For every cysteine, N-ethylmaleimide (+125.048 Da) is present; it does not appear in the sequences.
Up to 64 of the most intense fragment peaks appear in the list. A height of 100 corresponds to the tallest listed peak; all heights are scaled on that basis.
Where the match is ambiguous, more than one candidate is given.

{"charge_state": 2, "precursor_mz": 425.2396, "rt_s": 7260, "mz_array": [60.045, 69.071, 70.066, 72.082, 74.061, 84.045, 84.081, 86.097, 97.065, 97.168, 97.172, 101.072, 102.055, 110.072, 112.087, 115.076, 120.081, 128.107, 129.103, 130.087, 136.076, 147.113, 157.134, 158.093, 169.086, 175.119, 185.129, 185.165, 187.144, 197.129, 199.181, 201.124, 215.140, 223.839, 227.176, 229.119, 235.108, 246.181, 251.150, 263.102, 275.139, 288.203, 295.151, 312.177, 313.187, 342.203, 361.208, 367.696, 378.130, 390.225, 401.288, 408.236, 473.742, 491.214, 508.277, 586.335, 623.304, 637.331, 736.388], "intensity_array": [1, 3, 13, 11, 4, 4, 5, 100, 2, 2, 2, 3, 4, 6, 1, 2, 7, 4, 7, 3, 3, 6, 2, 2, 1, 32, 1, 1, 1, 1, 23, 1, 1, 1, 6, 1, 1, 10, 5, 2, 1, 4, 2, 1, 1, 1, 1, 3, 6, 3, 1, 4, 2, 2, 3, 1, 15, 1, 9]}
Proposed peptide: ILDFDVK 99%
Modified residues: none; Formula: C40H64N8O12; Monoisotopic mass: 848.4644 Da; Mass error: +0.3 ppm; Matched intensity: 64%; Backbone bonds with an ion: 6 of 6; Source protein: HECT-type E3 ubiquitin transferase (HUWE1, X2JF73); Residues: 4768-4774; Neutral mass: 848.465 Da
Ion assignments: 72.082 (imm. V) | 84.081 (imm. K-NH3) | 86.097 (imm. L/I) | 120.081 (imm. F) | 129.103 (y1-H2O) | 130.087 (y1-NH3) | 147.113 (y1) | 199.181 (a2) | 201.124 (internal-LD-CO) | 227.176 (b2) | 229.119 (internal-LD) | 235.108 (internal-DF-CO) | 246.181 (y2) | 263.102 (internal-DF) | 342.203 (b3) | 361.208 (y3) | 378.130 (internal-DFD) | 491.214 (internal-LDFD) | 508.277 (y4) | 623.304 (y5) | 736.388 (y6)

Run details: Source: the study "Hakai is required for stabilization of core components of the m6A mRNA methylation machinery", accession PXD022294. organism=Drosophila melanogaster. Experimental condition: strain: S2R+; material: cells; genotype: control knockdown (lacZ dsRNA). The proteins had been digested by trypsin. Fragmentation: HCD; instrument: Q Exactive Plus.